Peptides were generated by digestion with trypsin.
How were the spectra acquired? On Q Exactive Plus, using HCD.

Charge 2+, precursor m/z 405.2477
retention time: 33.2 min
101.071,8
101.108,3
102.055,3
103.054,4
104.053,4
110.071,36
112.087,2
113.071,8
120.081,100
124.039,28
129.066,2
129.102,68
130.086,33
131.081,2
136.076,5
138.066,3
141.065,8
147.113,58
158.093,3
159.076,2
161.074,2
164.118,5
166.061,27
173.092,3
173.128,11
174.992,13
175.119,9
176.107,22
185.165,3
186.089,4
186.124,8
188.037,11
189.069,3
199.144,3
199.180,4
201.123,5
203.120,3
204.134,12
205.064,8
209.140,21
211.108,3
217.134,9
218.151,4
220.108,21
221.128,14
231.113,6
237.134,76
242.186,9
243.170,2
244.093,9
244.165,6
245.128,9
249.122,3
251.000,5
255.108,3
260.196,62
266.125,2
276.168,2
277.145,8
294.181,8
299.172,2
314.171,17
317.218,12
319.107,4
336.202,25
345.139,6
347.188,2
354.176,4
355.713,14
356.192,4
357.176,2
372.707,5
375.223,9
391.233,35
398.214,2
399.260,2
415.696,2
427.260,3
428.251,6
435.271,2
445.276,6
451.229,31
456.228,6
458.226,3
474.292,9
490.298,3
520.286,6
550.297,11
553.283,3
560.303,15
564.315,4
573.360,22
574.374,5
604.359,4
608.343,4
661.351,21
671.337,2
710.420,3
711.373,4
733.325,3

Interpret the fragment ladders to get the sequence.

The precursor ion at m/z 405.2477 carries charge 2+, so its neutral mass is 808.481 Da.

The y ladder begins at 19.018 (water plus a proton) and is read from the C-terminus:
y1 147.113: +128.095 = K
y2 260.196: +113.083 = L/I
y3 375.223: +115.027 = D
y4 474.292: +99.069 = V
y5 573.360: +99.068 = V
y6 710.420: +137.060 = H
Step from the final y ion to the whole peptide (MH+): 99.07 = V

b ladder (N-terminus first), start = proton (1.007):
b2 237.134: +236.127 = tentatively H + V, order unknown
b3 336.202: +99.068 = V
b4 435.271: +99.069 = V
b5 550.297: +115.026 = D
From: last b ion; to: whole peptide (MH+ - H2O); difference: 241.18 = tentatively K + L/I, order unknown

VHVVDLK matches; calculated mass 808.481 Da. The ladders do not distinguish L from I.

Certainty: confident
Assigned peaks:
ion	m/z
y1	147.113
y2	260.196
y3	375.223
y4	474.292
y5	573.360
y6	710.420
y6 2+	355.713
b2	237.134
b3	336.202
b4	435.271
b5	550.297
y1-H2O	129.102
y1-NH3	130.086
y2-H2O	242.186
y2-NH3	243.170
a2	209.140
internal-VVD	314.171
internal-HVVD	451.229
Imm-K	101.108
Imm-H	110.071